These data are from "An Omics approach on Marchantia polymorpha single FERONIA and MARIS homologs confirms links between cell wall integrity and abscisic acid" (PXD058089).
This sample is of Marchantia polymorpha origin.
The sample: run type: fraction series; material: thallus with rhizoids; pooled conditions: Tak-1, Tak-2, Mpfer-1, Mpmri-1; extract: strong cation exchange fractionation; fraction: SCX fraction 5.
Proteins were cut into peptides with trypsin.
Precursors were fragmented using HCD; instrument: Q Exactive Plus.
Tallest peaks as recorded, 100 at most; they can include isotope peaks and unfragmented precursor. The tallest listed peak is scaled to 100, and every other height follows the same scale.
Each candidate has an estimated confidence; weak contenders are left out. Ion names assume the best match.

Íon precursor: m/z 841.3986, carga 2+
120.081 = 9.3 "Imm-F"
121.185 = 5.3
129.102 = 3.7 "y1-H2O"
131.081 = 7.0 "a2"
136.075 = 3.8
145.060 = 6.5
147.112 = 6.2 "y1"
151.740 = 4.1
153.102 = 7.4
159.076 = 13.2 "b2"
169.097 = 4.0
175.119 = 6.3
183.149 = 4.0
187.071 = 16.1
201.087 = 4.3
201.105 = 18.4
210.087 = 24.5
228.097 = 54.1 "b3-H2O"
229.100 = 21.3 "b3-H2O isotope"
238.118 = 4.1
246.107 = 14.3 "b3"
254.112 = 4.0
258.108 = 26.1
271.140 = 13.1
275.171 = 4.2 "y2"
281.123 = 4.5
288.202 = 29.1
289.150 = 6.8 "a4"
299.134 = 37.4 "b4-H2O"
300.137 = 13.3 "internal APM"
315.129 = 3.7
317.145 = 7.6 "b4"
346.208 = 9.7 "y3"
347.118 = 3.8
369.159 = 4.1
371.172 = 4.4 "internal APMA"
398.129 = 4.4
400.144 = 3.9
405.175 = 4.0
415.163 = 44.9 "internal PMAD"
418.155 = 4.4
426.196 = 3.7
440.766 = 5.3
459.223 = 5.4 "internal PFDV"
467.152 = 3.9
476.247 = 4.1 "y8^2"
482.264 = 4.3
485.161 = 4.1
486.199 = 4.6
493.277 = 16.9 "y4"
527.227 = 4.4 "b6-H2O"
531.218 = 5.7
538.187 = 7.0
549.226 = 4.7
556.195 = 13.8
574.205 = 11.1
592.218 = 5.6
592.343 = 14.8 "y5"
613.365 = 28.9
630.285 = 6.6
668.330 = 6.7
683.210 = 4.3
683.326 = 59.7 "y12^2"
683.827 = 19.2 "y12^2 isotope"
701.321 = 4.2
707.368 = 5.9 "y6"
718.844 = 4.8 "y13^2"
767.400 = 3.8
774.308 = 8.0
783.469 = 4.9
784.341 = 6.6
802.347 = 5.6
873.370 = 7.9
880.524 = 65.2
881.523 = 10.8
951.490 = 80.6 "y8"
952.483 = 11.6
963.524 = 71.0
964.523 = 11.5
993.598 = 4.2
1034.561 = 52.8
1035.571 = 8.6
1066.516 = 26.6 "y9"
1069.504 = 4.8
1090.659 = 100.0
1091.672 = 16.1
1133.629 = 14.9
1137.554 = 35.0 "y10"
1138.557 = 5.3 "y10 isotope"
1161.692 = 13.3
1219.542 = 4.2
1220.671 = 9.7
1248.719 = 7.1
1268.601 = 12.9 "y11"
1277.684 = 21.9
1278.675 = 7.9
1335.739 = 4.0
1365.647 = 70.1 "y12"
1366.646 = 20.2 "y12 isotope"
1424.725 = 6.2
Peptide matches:
* ASSAPMADPFDVFAQK - confident, 99%
PTMs: none | Molecular formula: C75H112N18O24S | Calculated monoisotopic mass: 1680.7818 Da | Error: +0.5 ppm | Share of listed intensity explained: 44% | Order not fixed by the main ion series: A1-S2, P9-F10
Probably mixed in: DAAFGSVAPVVATFSSR/2 at m/z 841.44, with y1 at 175.119 | b2 at 187.071 | b3 at 258.108 | b4 at 405.175 | b6 at 549.226 | y6 at 668.330 | y7 at 767.400 | y9 at 963.524 | y10 at 1034.561 | y11 at 1133.629 | y13 at 1277.684